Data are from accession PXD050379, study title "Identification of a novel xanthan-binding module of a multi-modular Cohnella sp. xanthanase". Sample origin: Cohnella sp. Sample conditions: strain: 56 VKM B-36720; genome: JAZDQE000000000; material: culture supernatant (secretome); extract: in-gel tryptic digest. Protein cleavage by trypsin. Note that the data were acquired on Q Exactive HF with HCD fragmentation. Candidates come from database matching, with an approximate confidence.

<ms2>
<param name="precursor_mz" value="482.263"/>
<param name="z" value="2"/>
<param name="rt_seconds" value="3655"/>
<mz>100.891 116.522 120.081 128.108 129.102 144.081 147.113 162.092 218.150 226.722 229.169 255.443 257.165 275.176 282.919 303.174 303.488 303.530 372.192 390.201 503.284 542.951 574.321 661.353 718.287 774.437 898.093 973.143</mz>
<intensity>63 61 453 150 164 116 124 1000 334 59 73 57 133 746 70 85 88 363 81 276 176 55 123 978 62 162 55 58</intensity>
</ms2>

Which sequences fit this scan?
(+42.01)-FLSAIGDAK, probability 85%; alternatively something else, probability 15%

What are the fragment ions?
- 162.092: a1
- 661.353: y7
- 275.176: a2
- 120.081: F immonium
- 218.150: y2
- 390.201: b3
- 503.284: y5
- 129.102: y1-H2O
- 774.437: y8
- 147.113: y1
- 574.321: b5
- 303.174: b2
- 372.192: b3-H2O

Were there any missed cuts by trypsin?
None present.